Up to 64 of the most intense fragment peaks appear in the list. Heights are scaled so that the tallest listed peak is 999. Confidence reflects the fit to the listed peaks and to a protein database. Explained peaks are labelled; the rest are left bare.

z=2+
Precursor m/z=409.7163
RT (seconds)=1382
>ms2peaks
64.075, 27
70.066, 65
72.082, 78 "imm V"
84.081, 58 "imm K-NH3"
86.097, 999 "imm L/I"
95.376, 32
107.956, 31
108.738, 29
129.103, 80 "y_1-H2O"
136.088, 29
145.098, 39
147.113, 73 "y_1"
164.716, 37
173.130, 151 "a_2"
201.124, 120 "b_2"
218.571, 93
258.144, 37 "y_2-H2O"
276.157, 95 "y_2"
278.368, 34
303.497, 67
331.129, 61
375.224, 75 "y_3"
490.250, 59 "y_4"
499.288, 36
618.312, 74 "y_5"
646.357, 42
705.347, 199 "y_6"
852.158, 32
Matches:
- LSQDVEK (99%)
Elemental formula: C34H59N9O14
Theoretical neutral mass: 817.4181 Da
Share of listed intensity explained: 76%
Cleavages seen: 6 of 6
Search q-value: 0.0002
Source protein: Nicotinate phosphoribosyltransferase (Naprt, Q9VQX4)
Protein positions: 419-425
Neutral mass: 817.418 Da

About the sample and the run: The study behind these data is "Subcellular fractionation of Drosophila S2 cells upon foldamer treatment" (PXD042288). The sample under study is from Drosophila melanogaster. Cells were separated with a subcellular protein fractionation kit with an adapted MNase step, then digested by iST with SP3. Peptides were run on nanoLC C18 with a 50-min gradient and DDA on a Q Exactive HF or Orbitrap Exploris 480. The sample: material: cultured cells; medium: Schneider's Drosophila medium; time: 48 h. Digestion enzyme: trypsin. Fragment spectra were generated by HCD and measured on Q Exactive HF.